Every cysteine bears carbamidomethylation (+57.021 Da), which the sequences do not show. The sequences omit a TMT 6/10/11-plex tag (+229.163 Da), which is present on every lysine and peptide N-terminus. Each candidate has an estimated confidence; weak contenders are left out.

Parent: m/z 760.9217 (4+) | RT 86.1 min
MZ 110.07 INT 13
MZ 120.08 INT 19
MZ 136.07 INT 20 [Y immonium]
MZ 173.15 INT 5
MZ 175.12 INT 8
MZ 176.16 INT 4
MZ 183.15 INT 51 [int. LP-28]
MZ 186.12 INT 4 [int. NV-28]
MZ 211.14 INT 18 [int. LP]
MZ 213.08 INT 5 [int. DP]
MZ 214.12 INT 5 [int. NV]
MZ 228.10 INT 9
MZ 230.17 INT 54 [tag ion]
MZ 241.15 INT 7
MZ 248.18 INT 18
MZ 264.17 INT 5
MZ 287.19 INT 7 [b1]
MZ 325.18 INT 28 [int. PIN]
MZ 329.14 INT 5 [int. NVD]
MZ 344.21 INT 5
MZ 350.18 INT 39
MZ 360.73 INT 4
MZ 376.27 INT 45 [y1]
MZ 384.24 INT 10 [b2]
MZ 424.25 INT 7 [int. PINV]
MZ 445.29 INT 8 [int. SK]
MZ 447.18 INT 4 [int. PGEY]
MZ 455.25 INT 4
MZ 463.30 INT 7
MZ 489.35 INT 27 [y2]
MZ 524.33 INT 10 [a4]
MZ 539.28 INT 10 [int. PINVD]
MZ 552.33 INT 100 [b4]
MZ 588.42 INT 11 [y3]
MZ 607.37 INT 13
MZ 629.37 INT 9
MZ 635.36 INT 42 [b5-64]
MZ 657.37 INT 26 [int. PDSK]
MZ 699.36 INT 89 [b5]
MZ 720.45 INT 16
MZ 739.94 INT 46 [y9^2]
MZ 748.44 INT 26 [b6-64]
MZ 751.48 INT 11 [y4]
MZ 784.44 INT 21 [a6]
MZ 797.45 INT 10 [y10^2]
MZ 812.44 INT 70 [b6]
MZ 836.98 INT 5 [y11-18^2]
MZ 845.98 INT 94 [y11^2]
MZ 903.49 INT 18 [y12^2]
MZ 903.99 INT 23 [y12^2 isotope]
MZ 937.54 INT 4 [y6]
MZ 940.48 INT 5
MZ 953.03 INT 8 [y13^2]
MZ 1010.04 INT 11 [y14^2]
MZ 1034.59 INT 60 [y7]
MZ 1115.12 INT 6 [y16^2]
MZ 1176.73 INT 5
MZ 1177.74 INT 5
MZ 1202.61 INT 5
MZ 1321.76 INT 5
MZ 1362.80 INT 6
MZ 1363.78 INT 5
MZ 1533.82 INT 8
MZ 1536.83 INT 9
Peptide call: GPPAM(ox)LPINVDPDSKPGEYVLK, probability 0.99
PTMs: oxidation on M5; Monoisotopic mass: 3039.6923 Da; Precursor error: -11.4 ppm; Explained intensity: 81%; Bonds covered: 17 of 21; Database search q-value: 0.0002; Protein: Protein furry homolog (Fry, E9Q8I9); Protein positions: 47-68; Species: Mus musculus; Measured neutral mass: 3039.658 Da; Residues whose order the peaks leave open: P3-A4, P7-I8, S14-K15, G17-E18

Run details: Sample source (organism): Mus musculus. Experimental condition: run type: fraction series; material: striatum; mixed conditions: vehicle + L-dopa and sitagliptin + L-dopa; fraction: fraction 07. Digestion of the proteins employed trypsin. Spectra were recorded on Orbitrap Exploris 240 using HCD fragmentation.